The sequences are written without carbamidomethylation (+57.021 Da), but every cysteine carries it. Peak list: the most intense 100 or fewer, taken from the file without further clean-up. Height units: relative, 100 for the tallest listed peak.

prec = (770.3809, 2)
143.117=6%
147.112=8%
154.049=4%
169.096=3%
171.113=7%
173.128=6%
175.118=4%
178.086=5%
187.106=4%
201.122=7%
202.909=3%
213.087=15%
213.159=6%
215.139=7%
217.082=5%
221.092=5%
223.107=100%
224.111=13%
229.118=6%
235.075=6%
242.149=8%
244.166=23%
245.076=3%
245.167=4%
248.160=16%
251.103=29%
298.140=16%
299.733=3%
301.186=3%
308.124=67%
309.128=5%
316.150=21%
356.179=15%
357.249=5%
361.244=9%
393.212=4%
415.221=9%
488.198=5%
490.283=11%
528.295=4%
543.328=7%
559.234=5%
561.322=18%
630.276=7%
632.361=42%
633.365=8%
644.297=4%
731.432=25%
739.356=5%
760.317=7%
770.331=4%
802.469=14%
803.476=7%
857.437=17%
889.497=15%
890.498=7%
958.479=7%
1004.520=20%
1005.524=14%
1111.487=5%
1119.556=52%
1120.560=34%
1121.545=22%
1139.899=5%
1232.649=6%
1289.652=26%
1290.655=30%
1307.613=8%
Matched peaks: [(143.117, "GL-CO internal"), (147.112, "y(1)"), (171.113, "GL internal"), (201.122, "LD-CO internal"), (215.139, "IT internal"), (221.092, "YG internal"), (223.107, "a(2)"), (224.111, "a(2) 13C"), (229.118, "LD internal"), (242.149, "AVA internal"), (248.160, "y(2)"), (251.103, "b(2)"), (308.124, "b(3)"), (309.128, "b(3) 13C"), (361.244, "y(3)"), (415.221, "AEIT internal"), (490.283, "y(4)"), (561.322, "y(5)"), (632.361, "y(6)"), (633.365, "y(6) 13C"), (731.432, "y(7)"), (802.469, "y(8)"), (803.476, "y(8) 13C"), (889.497, "y(9)"), (890.498, "y(9) 13C"), (1004.520, "y(10)"), (1005.524, "y(10) 13C"), (1119.556, "y(11)"), (1120.560, "y(11) 13C"), (1232.649, "y(12)"), (1289.652, "y(13)"), (1290.655, "y(13) 13C")]
ID: SYGLDDSAVAAEITK
Match probability: 99%
PTMs: none
Calculated monoisotopic mass: 1538.7464 Da
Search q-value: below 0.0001
Protein match: Putative cyclic beta-1,2-glucan modification protein (Bd1673, Q6MMF9)
Location: 483-497
Order not shown by the fragments: S1-Y2

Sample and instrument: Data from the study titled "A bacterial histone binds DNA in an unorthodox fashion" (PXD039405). Conditions of this sample: organism: Bdellovibrio bacteriovorus; material: cells; extract: whole cell extract; method: Q Exactive, HCD, 120 min gradient. The enzyme used for digestion was trypsin. Fragmentation method: HCD.